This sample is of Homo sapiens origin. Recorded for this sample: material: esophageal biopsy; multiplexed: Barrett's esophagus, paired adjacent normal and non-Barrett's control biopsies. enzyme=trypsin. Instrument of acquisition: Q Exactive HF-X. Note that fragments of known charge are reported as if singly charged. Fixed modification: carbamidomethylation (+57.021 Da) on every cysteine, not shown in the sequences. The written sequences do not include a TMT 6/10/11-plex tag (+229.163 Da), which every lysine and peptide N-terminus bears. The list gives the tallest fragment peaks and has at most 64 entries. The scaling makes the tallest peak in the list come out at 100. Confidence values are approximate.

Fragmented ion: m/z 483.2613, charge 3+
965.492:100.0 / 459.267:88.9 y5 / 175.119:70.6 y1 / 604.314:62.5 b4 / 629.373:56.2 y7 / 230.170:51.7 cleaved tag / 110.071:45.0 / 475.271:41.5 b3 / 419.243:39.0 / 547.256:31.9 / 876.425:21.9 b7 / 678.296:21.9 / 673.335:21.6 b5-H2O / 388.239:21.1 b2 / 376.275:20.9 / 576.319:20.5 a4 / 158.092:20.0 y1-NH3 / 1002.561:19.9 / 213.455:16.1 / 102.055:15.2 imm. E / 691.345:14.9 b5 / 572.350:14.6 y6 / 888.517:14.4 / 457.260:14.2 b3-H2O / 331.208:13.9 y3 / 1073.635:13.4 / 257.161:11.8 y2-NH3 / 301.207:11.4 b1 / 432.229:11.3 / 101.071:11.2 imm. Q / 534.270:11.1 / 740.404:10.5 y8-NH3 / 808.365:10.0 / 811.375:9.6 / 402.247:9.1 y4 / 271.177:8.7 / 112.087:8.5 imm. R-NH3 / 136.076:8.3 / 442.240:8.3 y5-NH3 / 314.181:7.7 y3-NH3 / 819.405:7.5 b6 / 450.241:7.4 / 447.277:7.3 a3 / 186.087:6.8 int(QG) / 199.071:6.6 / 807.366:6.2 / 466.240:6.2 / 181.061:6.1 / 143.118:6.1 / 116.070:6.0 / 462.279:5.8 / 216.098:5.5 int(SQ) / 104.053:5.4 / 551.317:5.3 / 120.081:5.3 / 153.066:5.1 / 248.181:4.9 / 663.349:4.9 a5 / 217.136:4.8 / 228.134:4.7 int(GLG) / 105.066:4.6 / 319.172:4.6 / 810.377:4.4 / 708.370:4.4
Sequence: ASSESQGLGAGVR
ID confidence: near certain, 99%
Modified residues: only the fixed ones | Molecular formula: C56[13C]4H103N18[15N]O22 | Calculated monoisotopic mass: 1446.7630 Da | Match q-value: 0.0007